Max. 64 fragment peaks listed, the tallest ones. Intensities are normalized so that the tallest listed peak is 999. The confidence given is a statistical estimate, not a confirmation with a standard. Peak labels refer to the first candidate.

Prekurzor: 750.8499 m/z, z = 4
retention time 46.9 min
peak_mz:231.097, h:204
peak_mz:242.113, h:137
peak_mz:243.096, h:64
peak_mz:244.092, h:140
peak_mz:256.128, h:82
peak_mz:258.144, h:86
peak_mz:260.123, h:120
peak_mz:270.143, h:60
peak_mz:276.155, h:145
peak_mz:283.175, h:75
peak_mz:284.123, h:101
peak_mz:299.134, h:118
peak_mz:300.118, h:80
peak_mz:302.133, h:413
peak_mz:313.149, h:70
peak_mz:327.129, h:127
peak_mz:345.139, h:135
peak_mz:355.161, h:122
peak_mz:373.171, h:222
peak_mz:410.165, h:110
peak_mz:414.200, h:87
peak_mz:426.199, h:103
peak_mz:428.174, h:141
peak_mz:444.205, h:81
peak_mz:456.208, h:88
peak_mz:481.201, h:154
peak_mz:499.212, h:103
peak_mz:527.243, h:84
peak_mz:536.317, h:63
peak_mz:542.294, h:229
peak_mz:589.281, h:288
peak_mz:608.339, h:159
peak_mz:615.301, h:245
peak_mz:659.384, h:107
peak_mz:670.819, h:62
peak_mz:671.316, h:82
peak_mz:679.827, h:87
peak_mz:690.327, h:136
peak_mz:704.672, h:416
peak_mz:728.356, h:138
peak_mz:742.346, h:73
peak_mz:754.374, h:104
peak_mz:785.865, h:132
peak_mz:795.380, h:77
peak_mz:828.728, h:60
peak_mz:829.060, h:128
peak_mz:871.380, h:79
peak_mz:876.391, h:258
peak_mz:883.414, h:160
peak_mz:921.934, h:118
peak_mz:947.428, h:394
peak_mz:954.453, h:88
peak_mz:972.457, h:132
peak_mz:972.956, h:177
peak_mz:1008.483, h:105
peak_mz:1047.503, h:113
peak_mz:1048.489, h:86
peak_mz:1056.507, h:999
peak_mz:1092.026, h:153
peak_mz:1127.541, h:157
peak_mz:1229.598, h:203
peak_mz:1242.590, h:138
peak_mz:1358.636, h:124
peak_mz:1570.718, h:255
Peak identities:
276.16 → y2 +EK
589.28 → y5 +PSE
690.33 → y6 +T
876.39 → y8 +GE
947.43 → y9 +A
1229.60 → y12 +PGK
615.30 → y12++
1358.64 → y13 +E
679.83 → y13++
1570.72 → y15 +PD
785.87 → y15++
921.93 → y18++ +GSK
972.46 → y19++ +T
1056.51 → y21++ +PA
704.67 → y21+++
1092.03 → y22++ +A
728.36 → y22+++
1127.54 → y23++ +A
1242.59 → y25++ +TE
828.73 → y25+++
244.09 → b3 +GEG
345.14 → b4 +T
258.14 → y2-H2O
670.82 → y13-H2O++
671.32 → y13-NH3++
1047.50 → y21-H2O++
327.13 → b4-H2O
428.17 → b5-H2O
499.21 → b6-H2O
871.38 → b10-H2O
231.10 → internal TE
242.11 → internal GTT-H2O
260.12 → internal GTT
270.14 → internal PAT
283.18 → internal PGK
284.12 → internal EPG
302.13 → internal ATE
373.17 → internal ATEA
414.20 → internal PATGS
542.29 → internal PATGSK
829.06 → y25+++ 13C
972.96 → y19++ 13C
Peptide call: GEGTTATEAAPATGSKPDEPGKAGETPSEEK (secure, 99%)
Monoisotopic mass: 2999.3843 Da
Cleavages seen: 16 of 30
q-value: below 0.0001
Organism: Macaca mulatta
Neutral mass: 2999.370 Da
Order not shown by the fragments: G1-G3, T5-A6, T7-E8, P11-A12, G14-K16, P17-D18, P20-K22, G24-E25, P27-E29, E30-K31

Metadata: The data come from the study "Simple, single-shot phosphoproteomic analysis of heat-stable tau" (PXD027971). The study's record names Macaca mulatta and Rattus norvegicus. Sample details: material: dorsolateral prefrontal cortex; time: 25.3 years of age; age group: aged; extract: heat-stable fraction, total lysate (unenriched). The protease used was trypsin. Instrument used: Q Exactive.